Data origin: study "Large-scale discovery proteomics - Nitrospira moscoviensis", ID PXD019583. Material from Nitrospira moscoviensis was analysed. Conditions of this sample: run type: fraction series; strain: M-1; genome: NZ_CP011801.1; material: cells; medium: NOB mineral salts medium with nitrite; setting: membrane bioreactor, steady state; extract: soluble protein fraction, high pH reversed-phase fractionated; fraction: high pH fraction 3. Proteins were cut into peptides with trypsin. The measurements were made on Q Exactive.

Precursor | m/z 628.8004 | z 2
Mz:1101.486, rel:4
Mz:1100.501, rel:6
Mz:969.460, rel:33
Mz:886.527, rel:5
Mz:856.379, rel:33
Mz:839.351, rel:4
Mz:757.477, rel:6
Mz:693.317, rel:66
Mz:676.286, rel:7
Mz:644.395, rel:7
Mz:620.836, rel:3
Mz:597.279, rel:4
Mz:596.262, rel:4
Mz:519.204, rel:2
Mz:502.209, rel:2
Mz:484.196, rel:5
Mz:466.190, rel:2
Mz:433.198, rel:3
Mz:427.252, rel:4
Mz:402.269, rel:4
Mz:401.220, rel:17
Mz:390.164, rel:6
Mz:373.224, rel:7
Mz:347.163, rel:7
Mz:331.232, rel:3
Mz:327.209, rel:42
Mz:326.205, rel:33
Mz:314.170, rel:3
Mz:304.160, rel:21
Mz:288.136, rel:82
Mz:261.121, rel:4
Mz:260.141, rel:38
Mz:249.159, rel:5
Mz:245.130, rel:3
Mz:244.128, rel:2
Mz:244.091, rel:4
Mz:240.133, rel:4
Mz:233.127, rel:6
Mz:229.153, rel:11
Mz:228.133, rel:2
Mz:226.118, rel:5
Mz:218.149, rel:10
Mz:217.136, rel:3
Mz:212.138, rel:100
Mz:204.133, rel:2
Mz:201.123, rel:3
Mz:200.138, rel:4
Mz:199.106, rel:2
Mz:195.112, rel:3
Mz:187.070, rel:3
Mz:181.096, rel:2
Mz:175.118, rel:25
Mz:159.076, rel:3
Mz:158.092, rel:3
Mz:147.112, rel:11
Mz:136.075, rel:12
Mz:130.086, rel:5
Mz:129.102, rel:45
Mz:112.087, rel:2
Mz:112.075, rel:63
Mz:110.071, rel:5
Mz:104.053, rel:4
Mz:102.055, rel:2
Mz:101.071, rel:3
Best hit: K[Formyl]MLYPYEER, probable, 90%
Residues whose order the peaks leave open: none
Fragment ions:
b2	288.136
y5	693.317
a1	129.102
a2	260.141
y6	856.379
y7	969.460
y1	175.118
y2	304.160
b3	401.220
Imm-Y	136.075
y5-NH3	676.286
y5++	347.163
a3	373.224
int. YP-CO	233.127
y8	1100.501
int. PYE	390.164
y4	596.262
Imm-M	104.053
int. YP	261.121
y6-NH3	839.351
int. ML-CO	217.136
int. ML	245.130
y1-NH3	158.092
y3	433.198
Imm-R-NH3	112.087
int. PYEE	519.204
Imm-E	102.055